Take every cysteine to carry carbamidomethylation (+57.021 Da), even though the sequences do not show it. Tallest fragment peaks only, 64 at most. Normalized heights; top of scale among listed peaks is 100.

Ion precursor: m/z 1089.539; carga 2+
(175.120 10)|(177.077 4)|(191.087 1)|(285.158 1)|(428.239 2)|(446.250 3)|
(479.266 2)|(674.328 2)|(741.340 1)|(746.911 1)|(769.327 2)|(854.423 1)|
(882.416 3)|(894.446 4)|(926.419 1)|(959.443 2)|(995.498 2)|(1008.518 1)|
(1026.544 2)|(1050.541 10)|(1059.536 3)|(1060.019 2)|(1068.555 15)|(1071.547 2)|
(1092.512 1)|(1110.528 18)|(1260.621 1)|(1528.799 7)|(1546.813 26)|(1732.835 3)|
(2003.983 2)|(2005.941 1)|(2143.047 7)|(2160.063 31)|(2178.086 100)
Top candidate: AIGMGSDHLLDHLLSGDRDR
Est. probability: 0.90
Competing matches: none
Calculated monoisotopic mass: 2177.0647 Da | Matched intensity: 77% | Protein match: Phosphoglycolate phosphatase (gph1, A0ABY3YVZ8) | Neutral mass: 2177.063 Da | Residues whose order the peaks leave open: A1-D7, H12-D17, R18-D19
Peak annotations:
175.12 y1
446.25 y3
1068.56 y9
1546.81 y13
769.33 b8
882.42 b9
995.50 b10
1110.53 b11
1732.84 b17
2003.98 b19
428.24 y3-H2O
1050.54 y9-H2O
1528.80 y13-H2O
894.45 y16-H2O 2+
1092.51 b11-H2O
741.34 a8
854.42 a9
2178.09 precursor
479.27 DHLL internal

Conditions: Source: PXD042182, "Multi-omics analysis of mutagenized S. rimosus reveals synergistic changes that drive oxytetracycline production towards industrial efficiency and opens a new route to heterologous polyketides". The material is from Streptomyces rimosus subsp. rimosus. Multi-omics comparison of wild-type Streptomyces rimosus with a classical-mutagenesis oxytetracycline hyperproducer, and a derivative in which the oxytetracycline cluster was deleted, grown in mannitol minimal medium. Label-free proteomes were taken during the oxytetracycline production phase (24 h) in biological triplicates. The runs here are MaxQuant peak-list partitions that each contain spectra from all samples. Proteolytic enzyme: trypsin. The measurements were made on Q Exactive HF. Multiply charged fragments may be listed at their singly charged m/z, since the data were charge-deconvoluted.